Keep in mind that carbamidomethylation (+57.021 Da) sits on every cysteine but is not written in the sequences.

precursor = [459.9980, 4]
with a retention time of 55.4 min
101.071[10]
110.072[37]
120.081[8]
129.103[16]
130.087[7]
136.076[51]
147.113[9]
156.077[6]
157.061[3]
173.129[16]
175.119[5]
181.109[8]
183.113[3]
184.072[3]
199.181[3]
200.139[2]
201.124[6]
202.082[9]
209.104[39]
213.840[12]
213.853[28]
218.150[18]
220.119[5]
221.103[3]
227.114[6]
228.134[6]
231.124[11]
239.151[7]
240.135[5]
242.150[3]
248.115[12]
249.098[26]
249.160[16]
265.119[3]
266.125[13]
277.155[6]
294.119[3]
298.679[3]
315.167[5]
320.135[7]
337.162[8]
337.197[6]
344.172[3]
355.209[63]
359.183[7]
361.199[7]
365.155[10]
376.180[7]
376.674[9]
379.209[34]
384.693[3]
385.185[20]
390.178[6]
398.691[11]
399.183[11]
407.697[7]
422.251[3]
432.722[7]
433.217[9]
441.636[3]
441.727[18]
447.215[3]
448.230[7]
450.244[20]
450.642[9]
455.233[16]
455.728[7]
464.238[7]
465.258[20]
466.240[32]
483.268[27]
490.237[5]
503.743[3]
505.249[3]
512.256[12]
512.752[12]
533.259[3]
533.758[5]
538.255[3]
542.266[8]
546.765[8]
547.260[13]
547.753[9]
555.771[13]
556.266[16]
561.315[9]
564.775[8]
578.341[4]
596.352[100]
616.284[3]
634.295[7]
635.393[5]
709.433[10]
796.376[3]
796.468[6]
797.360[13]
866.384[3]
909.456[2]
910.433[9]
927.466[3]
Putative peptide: QKHQEYLNSILQHAK
Certainty: very high, 98%
Formula: C81H129N25O24 | Theoretical neutral mass: 1835.9642 Da | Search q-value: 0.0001 | Residues the ladder does not order: Q1-Y6
Identified fragments: 101.071 (a1); 110.072 (immonium H); 129.103 (y1-H2O); 130.087 (y1-NH3); 136.076 (immonium Y); 147.113 (y1); 181.109 (int(HA-CO)); 184.072 (int(NS-H2O)); 200.139 (y2-H2O); 201.124 (y2-NH3); 202.082 (int(NS)); 209.104 (int(HA)); 218.150 (y2); 228.134 (int(LN)); 239.151 (b2-H2O); 240.135 (b2-NH3); 242.150 (int(LQ)); 249.160 (int(YL-CO)); 266.125 (int(HQ)); 277.155 (int(YL)); 298.679 (y5 2+); 315.167 (int(LNS)); 337.162 (int(QHA)); 337.197 (y3-H2O); 355.209 (y3); 379.209 (int(LQH)); 398.691 (b6-H2O 2+); 399.183 (b6-NH3 2+); 407.697 (b6 2+); 450.244 (int(LQHA)); 455.233 (b7-H2O 2+); 455.728 (b7-NH3 2+); 464.238 (b7 2+); 465.258 (y4-H2O); 466.240 (y4-NH3); 483.268 (y4); 505.249 (b4-NH3); 512.256 (b8-H2O 2+); 512.752 (b8-H2O 2+ M+1); 555.771 (b9-H2O 2+); 556.266 (b9-NH3 2+); 564.775 (b9 2+); 596.352 (y5); 634.295 (b5-NH3); 709.433 (y6); 796.376 (b6-H2O); 796.468 (y7); 797.360 (b6-NH3); 909.456 (b7-H2O); 927.466 (b7)

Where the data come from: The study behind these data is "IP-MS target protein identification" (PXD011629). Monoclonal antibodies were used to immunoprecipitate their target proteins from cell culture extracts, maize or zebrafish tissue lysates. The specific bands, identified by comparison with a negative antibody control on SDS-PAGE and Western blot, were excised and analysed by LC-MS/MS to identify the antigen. Sample details: material: SDS-PAGE gel band of immunoprecipitate; treatment: immunoprecipitation with monoclonal antibody; extract: antibody pull-down, in-gel digest. Digest: trypsin. The peptide ions were fragmented by HCD.